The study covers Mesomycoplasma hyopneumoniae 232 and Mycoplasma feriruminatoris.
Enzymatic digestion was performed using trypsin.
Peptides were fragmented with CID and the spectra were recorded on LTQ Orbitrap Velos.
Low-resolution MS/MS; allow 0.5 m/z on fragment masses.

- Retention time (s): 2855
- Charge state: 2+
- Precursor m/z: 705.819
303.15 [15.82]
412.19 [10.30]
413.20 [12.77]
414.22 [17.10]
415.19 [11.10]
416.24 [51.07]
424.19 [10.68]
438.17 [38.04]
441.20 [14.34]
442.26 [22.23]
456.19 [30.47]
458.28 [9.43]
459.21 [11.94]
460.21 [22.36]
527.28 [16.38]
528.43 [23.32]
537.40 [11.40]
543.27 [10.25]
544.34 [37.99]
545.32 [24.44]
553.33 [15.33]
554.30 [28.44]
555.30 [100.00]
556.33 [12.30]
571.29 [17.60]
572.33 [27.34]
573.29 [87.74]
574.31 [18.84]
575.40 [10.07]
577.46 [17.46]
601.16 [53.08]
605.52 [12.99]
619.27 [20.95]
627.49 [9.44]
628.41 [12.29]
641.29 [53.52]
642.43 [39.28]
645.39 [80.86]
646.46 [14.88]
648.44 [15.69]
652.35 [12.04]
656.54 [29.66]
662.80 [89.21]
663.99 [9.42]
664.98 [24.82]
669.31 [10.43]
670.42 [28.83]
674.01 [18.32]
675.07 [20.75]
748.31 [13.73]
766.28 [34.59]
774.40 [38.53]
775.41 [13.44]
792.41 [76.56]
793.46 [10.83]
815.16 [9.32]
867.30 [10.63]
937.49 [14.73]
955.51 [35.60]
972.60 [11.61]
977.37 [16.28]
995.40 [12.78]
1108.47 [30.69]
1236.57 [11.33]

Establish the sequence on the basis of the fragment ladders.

The precursor is at m/z 705.819, its charge is 2+, and its neutral mass is 1409.623 Da.

y ions, from the C-terminus, starting at water plus a proton (19.018):
y2 303.15: +284.13 = a gap (could be F + H, or H + M(+15.99), or K/Q + R, in either order)
y3 416.24: +113.09 = L/I
y4 544.34: +128.10 = K/Q
y5 645.39: +101.05 = T
y6 792.41: +147.02 = maybe F, or M(+15.99)
y7 955.51: +163.10 = Y
Final y -> MH+: 455.12 = residues not identified by this step

b ions read from the N-terminal end; the starting point is a proton (1.007):
b ion 456.19: +455.18 = residues not identified by this step
b ion 619.27: +163.08 = Y
b ion 766.28: +147.01 = maybe F, or M(+15.99)
b ion 867.30: +101.02 = T
b ion 995.40: +128.10 = K/Q
b ion 1108.47: +113.07 = L/I
b ion 1236.57: +128.10 = K/Q
Final b -> MH+ less water: 156.05 = R

From these steps alone: [455.18]Y[147.01]T(K/Q)L(K/Q)R. Mass does not tell L from I, so L stands for either.

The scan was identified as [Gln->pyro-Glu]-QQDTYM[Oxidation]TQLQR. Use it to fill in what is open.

The gap of 455.18 is [Gln->pyro-Glu]-QQDT, calculated 455.165.
The gap of 147.01 is M[Oxidation], calculated 147.035.
Whole peptide: calculated 1409.625 Da, measured 1409.623.

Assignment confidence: 0.99
Ions assigned: 645.39: y(5); 792.41: y(6); 416.24: y(3); 438.17: b(4)-18; 544.34: y(4); 955.51: y(7); 766.28: b(6); 1108.47: b(9); 456.19: b(4); 619.27: b(5); 527.28: y(4)-17; 977.37: b(8)-18; 303.15: y(2); 646.46: y(5) isotope; 937.49: y(7)-18; 748.31: b(6)-18; 995.40: b(8); 1236.57: b(10); 793.46: y(6) isotope; 867.30: b(7)